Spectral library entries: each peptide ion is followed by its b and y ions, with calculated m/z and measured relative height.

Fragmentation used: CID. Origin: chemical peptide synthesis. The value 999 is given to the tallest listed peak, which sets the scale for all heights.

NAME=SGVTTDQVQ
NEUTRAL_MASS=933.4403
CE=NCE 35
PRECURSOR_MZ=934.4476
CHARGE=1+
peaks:
(374.203, 20) [y3]
(446.225, 30) [b5]
(489.230, 30) [y4]
(561.251, 30) [b6]
(590.278, 50) [y5]
(689.310, 170) [b7]
(691.326, 120) [y6]
(788.378, 999) [b8]
(790.394, 40) [y7]
(847.416, 20) [y8]
//

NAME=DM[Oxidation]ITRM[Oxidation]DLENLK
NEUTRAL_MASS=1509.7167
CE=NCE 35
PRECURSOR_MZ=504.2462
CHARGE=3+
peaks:
(147.113, 10) [y1]
(187.624, 10) [y3^2]
(260.197, 10) [y2]
(263.070, 150) [b2]
(308.687, 10) [y5^2]
(317.155, 30) [b5^2]
(374.240, 30) [y3]
(376.154, 50) [b3]
(390.673, 40) [b6^2]
(439.718, 30) [y7^2]
(448.186, 70) [b7^2]
(477.201, 310) [b4]
(517.769, 70) [y8^2]
(568.292, 500) [y9^2]
(569.249, 70) [b9^2]
(616.366, 90) [y5]
(624.834, 999) [y10^2]
(626.271, 170) [b10^2]
(633.302, 60) [b5]
(682.813, 30) [b11^2]
(698.352, 20) [y11^2]
(731.393, 60) [y6]
(780.338, 30) [b6]
(878.429, 30) [y7]
//

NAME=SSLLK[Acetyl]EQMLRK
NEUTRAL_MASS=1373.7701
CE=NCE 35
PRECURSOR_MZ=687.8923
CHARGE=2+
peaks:
(286.176, 30) [b5^2]
(288.155, 190) [b3]
(303.214, 230) [y2]
(338.202, 10) [y5^2]
(401.239, 160) [b4]
(402.723, 10) [y6^2]
(416.298, 200) [y3]
(480.247, 10) [b8^2]
(487.776, 250) [y7^2]
(536.789, 60) [b9^2]
(544.318, 480) [y8^2]
(547.338, 340) [y4]
(571.345, 190) [b5]
(600.860, 589) [y9^2]
(614.840, 70) [b10^2]
(644.376, 150) [y10^2]
(675.397, 529) [y5]
(700.388, 60) [b6]
(804.440, 999) [y6]
(828.446, 190) [b7]
(959.487, 110) [b8]
(974.545, 959) [y7]
(1072.571, 70) [b9]
(1087.629, 310) [y8]
(1200.713, 50) [y9]
(1228.672, 250) [b10]
//

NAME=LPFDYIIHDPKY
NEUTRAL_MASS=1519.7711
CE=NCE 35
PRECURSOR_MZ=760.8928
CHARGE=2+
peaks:
(310.176, 40) [y2]
(407.229, 549) [y3]
(473.239, 40) [b4]
(522.256, 40) [y4]
(636.303, 40) [b5]
(655.824, 30) [y10^2]
(659.315, 70) [y5]
(670.356, 190) [b11^2]
(704.351, 200) [y11^2]
(749.387, 50) [b6]
(772.399, 50) [y6]
(862.471, 60) [b7]
(885.483, 40) [y7]
(999.530, 110) [b8]
(1048.546, 60) [y8]
(1114.557, 999) [b9]
(1163.573, 40) [y9]
(1310.642, 50) [y10]
//

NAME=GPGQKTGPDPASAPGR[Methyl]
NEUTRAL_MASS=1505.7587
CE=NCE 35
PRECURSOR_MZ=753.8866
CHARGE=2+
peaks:
(340.162, 60) [b4]
(343.209, 50) [y3]
(414.246, 20) [y4]
(468.257, 70) [b5]
(501.278, 30) [y5]
(569.304, 50) [b6]
(584.309, 60) [y12^2]
(626.326, 50) [b7]
(648.339, 50) [y13^2]
(659.823, 10) [b15^2]
(669.368, 999) [y7]
(676.849, 110) [y14^2]
(723.378, 20) [b8]
(725.376, 40) [y15^2]
(784.395, 10) [y8]
(838.405, 609) [b9]
(881.448, 80) [y9]
(938.469, 200) [y10]
(1006.495, 20) [b11]
(1039.517, 250) [y11]
(1093.527, 30) [b12]
(1164.564, 70) [b13]
(1167.612, 40) [y12]
(1352.692, 10) [y14]
//

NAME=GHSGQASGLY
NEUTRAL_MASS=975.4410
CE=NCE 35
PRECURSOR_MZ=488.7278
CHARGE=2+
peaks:
(182.081, 460) [y1]
(295.165, 70) [y2]
(341.649, 30) [b8^2]
(352.187, 50) [y3]
(398.191, 460) [b9^2]
(439.219, 80) [y4]
(467.200, 70) [b5]
(510.256, 40) [y5]
(538.237, 110) [b6]
(625.269, 100) [b7]
(682.290, 150) [b8]
(782.368, 10) [y8]
(795.374, 999) [b9]
//

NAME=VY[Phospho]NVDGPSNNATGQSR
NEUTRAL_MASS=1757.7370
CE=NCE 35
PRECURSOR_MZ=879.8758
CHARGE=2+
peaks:
(262.151, 40) [y2]
(343.105, 150) [b2]
(390.210, 30) [y3]
(447.231, 240) [y4]
(457.148, 370) [b3]
(467.720, 10) [y9^2]
(548.279, 320) [y5]
(556.217, 420) [b4]
(602.271, 20) [y12^2]
(619.316, 170) [y6]
(651.805, 10) [y13^2]
(671.244, 659) [b5]
(708.827, 110) [y14^2]
(728.265, 130) [b6]
(733.359, 190) [y7]
(825.318, 10) [b7]
(830.342, 60) [y15^2]
(847.402, 120) [y8]
(912.350, 30) [b8]
(934.434, 30) [y9]
(1026.393, 90) [b9]
(1031.486, 350) [y10]
(1088.508, 999) [y11]
(1140.436, 80) [b10]
(1203.535, 689) [y12]
(1211.473, 140) [b11]
(1302.603, 110) [y13]
(1312.521, 70) [b12]
(1369.542, 20) [b13]
(1416.646, 110) [y14]
(1497.601, 70) [b14]
(1584.633, 30) [b15]
//

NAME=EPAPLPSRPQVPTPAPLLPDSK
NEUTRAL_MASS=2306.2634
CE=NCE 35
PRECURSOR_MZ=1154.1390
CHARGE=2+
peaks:
(446.225, 346) [y4]
(559.309, 77) [y5]
(672.393, 19) [y6]
(769.445, 327) [y7]
(769.920, 154) [b15^2]
(848.462, 38) [b8]
(874.988, 38) [b17^2]
(900.504, 230) [y17^2]
(931.530, 58) [b18^2]
(937.535, 173) [y9]
(1005.573, 442) [y19^2]
(1037.570, 211) [b20^2]
(1038.583, 115) [y10]
(1041.091, 269) [y20^2]
(1073.574, 77) [b10]
(1081.086, 115) [b21^2]
(1089.618, 999) [y21^2]
(1135.636, 307) [y11]
(1172.642, 135) [b11]
(1234.704, 38) [y12]
(1370.743, 115) [b13]
(1459.816, 77) [y14]
(1538.833, 211) [b15]
(1635.885, 19) [b16]
(1748.969, 58) [b17]
(1800.001, 58) [y17]
(1862.053, 230) [b18]
//

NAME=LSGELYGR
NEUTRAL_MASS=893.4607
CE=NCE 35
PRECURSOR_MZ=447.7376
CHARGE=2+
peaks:
(201.123, 270) [b2]
(232.140, 120) [y2]
(347.680, 20) [y6^2]
(387.187, 200) [b4]
(391.196, 30) [y7^2]
(395.204, 360) [y3]
(500.271, 130) [b5]
(508.288, 380) [y4]
(637.330, 70) [y5]
(663.335, 60) [b6]
(694.352, 999) [y6]
(781.384, 300) [y7]
//

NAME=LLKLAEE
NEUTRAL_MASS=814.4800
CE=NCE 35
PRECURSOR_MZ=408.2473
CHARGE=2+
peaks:
(148.060, 100) [y1]
(227.175, 509) [b2]
(277.103, 60) [y2]
(334.721, 20) [b6^2]
(348.140, 20) [y3]
(355.270, 20) [b3]
(461.224, 50) [y4]
(468.354, 20) [b4]
(539.392, 90) [b5]
(589.319, 999) [y5]
(668.434, 280) [b6]
(702.403, 110) [y6]
//

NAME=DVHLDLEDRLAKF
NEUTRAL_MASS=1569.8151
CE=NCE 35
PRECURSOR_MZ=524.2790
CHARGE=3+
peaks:
(166.086, 185) [y1]
(215.103, 37) [b2]
(294.181, 74) [y2]
(317.705, 185) [y5^2]
(352.162, 370) [b3]
(375.219, 851) [y6^2]
(439.740, 37) [y7^2]
(465.246, 148) [b4]
(469.217, 111) [b8^2]
(478.302, 37) [y4]
(496.282, 592) [y8^2]
(547.267, 111) [b9^2]
(553.796, 333) [y9^2]
(580.273, 370) [b5]
(603.809, 185) [b10^2]
(610.338, 999) [y10^2]
(634.404, 37) [y5]
(639.328, 370) [b11^2]
(678.867, 888) [y11^2]
(693.357, 74) [b6]
(703.375, 370) [b12^2]
(749.430, 37) [y6]
(822.399, 259) [b7]
(937.426, 37) [b8]
(1277.648, 74) [b11]
//